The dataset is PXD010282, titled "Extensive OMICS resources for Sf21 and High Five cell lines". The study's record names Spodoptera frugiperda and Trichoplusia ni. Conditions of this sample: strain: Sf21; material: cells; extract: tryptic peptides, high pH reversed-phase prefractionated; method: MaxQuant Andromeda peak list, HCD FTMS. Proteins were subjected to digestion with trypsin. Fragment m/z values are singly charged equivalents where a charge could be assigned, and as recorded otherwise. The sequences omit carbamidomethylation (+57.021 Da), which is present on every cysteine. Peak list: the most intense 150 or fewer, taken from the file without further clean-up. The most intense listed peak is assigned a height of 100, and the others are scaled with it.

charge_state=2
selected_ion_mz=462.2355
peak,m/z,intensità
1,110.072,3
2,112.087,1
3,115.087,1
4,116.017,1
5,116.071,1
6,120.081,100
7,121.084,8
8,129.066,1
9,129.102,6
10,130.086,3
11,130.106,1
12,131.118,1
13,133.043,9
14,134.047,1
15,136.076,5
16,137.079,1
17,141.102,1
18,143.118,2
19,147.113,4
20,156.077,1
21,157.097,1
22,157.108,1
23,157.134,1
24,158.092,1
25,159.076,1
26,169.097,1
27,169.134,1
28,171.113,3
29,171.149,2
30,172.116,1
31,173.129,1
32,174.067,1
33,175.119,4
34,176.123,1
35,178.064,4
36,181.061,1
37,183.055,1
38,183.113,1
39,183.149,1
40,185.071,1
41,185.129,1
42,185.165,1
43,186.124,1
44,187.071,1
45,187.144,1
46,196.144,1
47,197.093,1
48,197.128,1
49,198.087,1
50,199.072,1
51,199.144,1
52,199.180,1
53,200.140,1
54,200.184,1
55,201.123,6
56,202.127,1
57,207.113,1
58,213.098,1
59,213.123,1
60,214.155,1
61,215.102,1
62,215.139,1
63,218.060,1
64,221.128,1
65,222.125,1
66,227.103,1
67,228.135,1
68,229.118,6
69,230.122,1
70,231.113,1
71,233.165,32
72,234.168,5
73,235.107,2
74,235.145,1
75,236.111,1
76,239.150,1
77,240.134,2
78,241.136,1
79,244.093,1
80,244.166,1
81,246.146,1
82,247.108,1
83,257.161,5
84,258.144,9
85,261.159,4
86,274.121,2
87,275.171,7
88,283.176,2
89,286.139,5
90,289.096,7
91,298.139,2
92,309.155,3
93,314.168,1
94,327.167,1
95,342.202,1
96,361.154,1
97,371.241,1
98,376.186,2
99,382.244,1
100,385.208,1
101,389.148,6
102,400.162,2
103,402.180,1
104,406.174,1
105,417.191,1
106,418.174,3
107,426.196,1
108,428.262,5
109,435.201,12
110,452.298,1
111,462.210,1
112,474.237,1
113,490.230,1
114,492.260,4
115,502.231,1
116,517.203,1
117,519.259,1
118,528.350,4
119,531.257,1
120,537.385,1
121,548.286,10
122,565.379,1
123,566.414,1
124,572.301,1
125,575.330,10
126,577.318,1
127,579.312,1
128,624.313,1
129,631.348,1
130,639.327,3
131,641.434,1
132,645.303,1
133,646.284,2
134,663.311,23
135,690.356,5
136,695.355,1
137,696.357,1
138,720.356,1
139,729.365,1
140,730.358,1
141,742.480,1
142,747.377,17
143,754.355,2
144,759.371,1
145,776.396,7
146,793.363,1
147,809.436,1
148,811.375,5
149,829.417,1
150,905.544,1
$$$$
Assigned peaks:
ion	m/z
y1 +K	147.113
y2 +Q	275.171
y3 +C	435.201
y4 +L	548.286
y5 +D	663.311
y6 +L	776.396
b2 +FL	261.159
b3 +D	376.186
y1-H2O	129.102
y1-NH3	130.086
y2-H2O	257.161
y2-NH3	258.144
y3-H2O	417.191
y3-NH3	418.174
y4-NH3	531.257
y5-H2O	645.303
y5-NH3	646.284
y6-NH3	759.371
a2	233.165
internal LD-CO	201.123
internal LD	229.118
internal LC	274.121
internal CQ	289.096
internal LDL	342.202
internal DLC	389.148
internal LCQ	402.180
internal LDLC	502.231
internal DLCQ	517.203
imm. F	120.081
imm. C(cam)	133.043
imm. F M+1	121.084
y1-H2O M+1	130.106
imm. C(cam) M+1	134.047
internal LD-CO M+1	202.127
internal LD M+1	230.122
a2 M+1	234.168
Proposed peptide: FLDLCQK (prob. 99%)
PTMs: only the fixed ones
Elemental formula: C41H66N10O12S
Monoisotopic mass: 922.4582 Da
Backbone bonds with an ion: 6 of 6
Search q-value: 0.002
Observed mass: 922.456 Da
Stretches of unproven order: none